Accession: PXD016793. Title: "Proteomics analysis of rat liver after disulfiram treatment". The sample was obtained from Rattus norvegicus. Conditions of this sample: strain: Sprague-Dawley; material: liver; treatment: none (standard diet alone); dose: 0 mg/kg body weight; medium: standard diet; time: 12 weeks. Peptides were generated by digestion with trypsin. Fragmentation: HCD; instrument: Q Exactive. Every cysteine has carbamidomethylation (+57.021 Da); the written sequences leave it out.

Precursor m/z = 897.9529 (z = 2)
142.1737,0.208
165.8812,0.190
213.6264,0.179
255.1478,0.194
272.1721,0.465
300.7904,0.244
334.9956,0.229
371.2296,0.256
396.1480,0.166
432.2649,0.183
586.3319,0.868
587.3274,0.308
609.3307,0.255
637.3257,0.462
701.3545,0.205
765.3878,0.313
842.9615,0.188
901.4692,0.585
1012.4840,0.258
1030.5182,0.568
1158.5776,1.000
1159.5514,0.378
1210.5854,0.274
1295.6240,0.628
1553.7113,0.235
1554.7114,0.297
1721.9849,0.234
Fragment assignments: 272.1721: y2 +PR, 586.3319: y5 +VTN, 701.3545: y6 +D, 901.4692: y8 +SL, 1030.5182: y9 +E, 1158.5776: y10 +Q, 1295.6240: y11 +H, 1553.7113: y13 +EE, 371.2296: b3 +KIE, 637.3257: b5 +EH, 765.3878: b6 +Q, 255.1478: y2-NH3, 609.3307: a5, 396.1480: int EEH, 1554.7114: y13 iso1
Top candidate: KIEEHQESLDVTNPR
Certainty: 0.99
Not ruled out: none found
PTMs: none | Molecular formula: C75H123N23O28 | Theoretical neutral mass: 1793.8908 Da | Precursor mass error: +0.3 ppm | Share of listed intensity explained: 69% | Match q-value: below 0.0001 | Order not fixed by the main ion series: K1-I2, S8-L9, V11-N13, P14-R15